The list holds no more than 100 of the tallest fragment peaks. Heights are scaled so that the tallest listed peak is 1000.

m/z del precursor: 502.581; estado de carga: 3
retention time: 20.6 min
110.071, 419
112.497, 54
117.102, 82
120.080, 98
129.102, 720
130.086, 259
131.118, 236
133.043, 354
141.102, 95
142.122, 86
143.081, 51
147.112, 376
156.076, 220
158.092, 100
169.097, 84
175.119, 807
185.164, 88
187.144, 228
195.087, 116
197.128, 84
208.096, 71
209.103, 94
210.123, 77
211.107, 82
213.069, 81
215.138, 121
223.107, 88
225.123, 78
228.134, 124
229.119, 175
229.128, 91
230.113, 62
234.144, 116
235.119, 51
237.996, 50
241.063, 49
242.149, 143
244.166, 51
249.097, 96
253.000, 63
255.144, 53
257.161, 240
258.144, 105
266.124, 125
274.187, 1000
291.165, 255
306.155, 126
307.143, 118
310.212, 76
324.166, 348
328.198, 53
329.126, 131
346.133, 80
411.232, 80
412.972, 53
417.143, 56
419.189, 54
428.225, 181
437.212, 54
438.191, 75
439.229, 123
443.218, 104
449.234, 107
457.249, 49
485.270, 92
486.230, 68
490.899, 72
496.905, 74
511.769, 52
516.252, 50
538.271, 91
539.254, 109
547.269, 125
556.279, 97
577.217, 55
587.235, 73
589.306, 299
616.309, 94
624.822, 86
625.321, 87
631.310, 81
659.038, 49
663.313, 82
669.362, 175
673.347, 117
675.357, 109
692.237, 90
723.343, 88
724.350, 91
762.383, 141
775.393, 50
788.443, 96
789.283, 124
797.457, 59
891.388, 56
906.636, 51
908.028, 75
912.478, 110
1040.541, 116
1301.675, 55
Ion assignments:
* 147.112 = y1
* 234.144 = y2
* 291.165 = y3
* 428.225 = y4
* 556.279 = y5
* 669.362 = y6
* 797.457 = y7
* 912.478 = y8
* 1040.541 = y9
* 589.306 = y10(2+)
* 624.822 = y11(2+)
* 673.347 = y12(2+)
* 449.234 = y12(3+)
* 329.126 = b3
* 419.189 = b7(2+)
* 129.102 = y1-H2O
* 130.086 = y1-NH3
* 538.271 = y5-H2O
* 539.254 = y5-NH3
* 511.769 = y9-H2O(2+)
* 616.309 = y11-NH3(2+)
* 577.217 = b5-NH3
* 692.237 = b6-NH3
* 346.133 = b6-H2O(2+)
* 133.043 = a1
* 496.905 = precursor-NH3(3+)
* 306.155 = internal PAH
* 485.270 = internal QDKL
* 110.071 = H immonium
* 625.321 = y11(2+) 13C
Possible sequences:
1. C(+57.02)PAHQDKLQHGSK [99%]
Mods: carbamidomethylation on C1; Share of listed intensity explained: 37%; Protein match: Semenogelin-1 (SEMG1, P04279); Position in protein: 239-251; Measured neutral mass: 1504.721 Da

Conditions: The specimen is from Homo sapiens. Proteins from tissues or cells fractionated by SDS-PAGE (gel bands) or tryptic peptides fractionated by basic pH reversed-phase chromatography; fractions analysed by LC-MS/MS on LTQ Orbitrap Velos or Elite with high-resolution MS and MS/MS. Experimental condition: clinical group: histologically normal; time: adult; material: prostate; extract: basic reversed-phase peptide fractionation; method: basic reversed-phase fractionation, LTQ Orbitrap Elite; fraction: 03. Ion dissociation was performed by HCD.